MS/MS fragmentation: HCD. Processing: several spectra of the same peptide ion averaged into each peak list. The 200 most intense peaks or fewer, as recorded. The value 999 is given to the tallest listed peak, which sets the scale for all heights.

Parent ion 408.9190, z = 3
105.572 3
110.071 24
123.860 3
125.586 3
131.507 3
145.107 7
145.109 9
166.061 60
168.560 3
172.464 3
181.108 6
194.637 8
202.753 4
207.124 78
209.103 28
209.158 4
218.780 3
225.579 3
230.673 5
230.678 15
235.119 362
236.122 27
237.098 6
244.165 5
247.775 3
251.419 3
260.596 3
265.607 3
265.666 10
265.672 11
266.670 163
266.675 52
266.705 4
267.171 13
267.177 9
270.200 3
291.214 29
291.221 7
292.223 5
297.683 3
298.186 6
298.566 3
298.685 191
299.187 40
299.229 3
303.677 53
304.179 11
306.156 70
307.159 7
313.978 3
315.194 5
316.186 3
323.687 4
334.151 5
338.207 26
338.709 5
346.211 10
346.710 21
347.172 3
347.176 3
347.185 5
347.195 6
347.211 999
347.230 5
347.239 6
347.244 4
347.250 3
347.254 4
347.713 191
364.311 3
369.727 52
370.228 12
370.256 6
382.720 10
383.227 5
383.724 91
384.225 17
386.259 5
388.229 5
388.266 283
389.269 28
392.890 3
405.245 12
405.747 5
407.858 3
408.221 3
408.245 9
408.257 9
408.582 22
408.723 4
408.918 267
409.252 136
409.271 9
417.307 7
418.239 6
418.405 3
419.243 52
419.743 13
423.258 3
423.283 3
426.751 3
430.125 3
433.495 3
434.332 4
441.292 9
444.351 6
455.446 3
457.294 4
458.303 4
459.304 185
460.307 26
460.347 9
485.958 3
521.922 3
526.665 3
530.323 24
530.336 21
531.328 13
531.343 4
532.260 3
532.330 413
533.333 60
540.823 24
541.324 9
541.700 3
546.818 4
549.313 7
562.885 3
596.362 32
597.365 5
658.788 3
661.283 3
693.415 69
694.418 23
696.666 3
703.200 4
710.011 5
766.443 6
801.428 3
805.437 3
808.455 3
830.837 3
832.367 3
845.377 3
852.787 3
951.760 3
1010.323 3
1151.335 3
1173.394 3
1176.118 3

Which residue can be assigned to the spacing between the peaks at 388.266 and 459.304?
Gap of 71.038 observed, consistent with residue mass 71.037 for alanine (A).

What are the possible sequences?
#1 [iTRAQ4plex]-K[iTRAQ4plex]DPHAPK[iTRAQ4plex] (prob. 99%)

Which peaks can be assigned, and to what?
y1 = 291.214 | y2 = 388.266 | y2++ = 194.637 | y3 = 459.304 | y4 = 596.362 | y4++ = 298.685 | y5 = 693.415 | y5++ = 347.211 | b1 = 417.307 | b1++ = 209.158 | b2 = 532.330 | b2++ = 266.670 | b3++ = 315.194 | b4 = 766.443 | b4++ = 383.724 | b5++ = 419.243 | y2-H2O = 370.256 | y3-H2O = 441.292 | precursor+++ = 408.918 | internal-HA-CO = 181.108 | internal-PH-CO = 207.124 | internal-HA = 209.103 | internal-PH = 235.119 | internal-PHA = 306.156 | imm(H) = 110.071 | intact tag = 145.109 | internal-PH isotope = 236.122 | b2++ isotope = 267.171 | y4++ isotope = 299.187 | internal-PHA isotope = 307.159 | b4++ isotope = 384.225 | y2 isotope = 389.269 | precursor+++ isotope = 409.252 | b5++ isotope = 419.743 | y3 isotope = 460.307 | b2 isotope = 533.333 | y4 isotope = 597.365 | y5 isotope = 694.418